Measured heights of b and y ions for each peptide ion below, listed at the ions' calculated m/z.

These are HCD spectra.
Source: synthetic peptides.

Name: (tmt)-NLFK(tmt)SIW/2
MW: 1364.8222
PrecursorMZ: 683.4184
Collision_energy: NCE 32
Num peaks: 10
205.097 50 y1
344.213 240 b1
457.297 120 b2
481.315 250 b4(2+)
524.831 649 b5(2+)
581.373 999 b6(2+)
604.366 190 b3
762.471 150 y4
909.540 250 y5
1022.624 270 y6

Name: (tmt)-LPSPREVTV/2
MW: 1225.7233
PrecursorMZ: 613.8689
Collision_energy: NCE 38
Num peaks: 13
118.086 20 y1
219.134 140 y2
343.254 689 b1
390.750 110 b5(2+)
440.307 30 b2
442.745 20 y8(2+)
455.271 110 b6(2+)
504.806 70 b7(2+)
527.339 210 b3
555.329 80 b8(2+)
700.399 70 y6
787.431 30 y7
884.484 999 y8

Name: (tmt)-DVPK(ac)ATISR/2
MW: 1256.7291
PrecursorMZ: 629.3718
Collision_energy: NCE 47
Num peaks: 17
175.119 400 y1
262.151 90 y2
345.197 999 b1
356.216 20 b4(2+)
375.235 40 y3
442.258 40 b6(2+)
444.266 400 b2
476.283 30 y4
541.318 40 b3
542.316 30 b8(2+)
547.320 50 y5
711.424 120 b4
717.425 20 y6
782.461 60 b5
814.478 90 y7
883.509 20 b6
913.547 90 y8